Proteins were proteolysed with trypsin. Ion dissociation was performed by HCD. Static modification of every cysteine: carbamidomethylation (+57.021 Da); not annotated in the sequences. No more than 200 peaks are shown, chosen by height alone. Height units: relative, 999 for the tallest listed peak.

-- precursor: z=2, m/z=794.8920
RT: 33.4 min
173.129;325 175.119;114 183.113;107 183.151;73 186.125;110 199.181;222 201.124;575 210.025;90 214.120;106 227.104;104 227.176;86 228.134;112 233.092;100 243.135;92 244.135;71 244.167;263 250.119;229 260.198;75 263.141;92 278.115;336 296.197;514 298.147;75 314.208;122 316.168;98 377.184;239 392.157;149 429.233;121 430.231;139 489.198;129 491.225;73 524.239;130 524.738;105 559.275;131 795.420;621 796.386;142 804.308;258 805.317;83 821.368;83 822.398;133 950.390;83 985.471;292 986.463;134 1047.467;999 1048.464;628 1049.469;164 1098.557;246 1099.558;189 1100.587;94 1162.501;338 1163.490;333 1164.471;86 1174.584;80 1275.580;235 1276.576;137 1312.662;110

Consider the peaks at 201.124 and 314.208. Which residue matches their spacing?
The residue matching the gap of 113.084 is leucine or isoleucine (L/I), residue mass 113.084.

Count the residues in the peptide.
Length: 14 residues.

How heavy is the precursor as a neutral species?
Applying (m/z − 1.00728) × 2 yields 1587.769 Da.

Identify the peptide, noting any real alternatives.
ISILDPEFDEGEPK
Conf.: near certain

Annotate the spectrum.
y2 = 244.17; y4 = 430.23; y5 = 559.28; y7 = 821.37; y9 = 1047.47; y9^2+ = 524.24; y10 = 1162.50; y11 = 1275.58; b2 = 201.12; b3 = 314.21; b2-H2O = 183.11; b3-H2O = 296.20; a2 = 173.13; internal IL-CO = 199.18; internal PE = 227.10; internal IL = 227.18; internal SILD = 429.23; internal DPEF = 489.20; y9^2+ iso1 = 524.74; y9 iso1 = 1048.46; y9 iso2 = 1049.47; y11 iso1 = 1276.58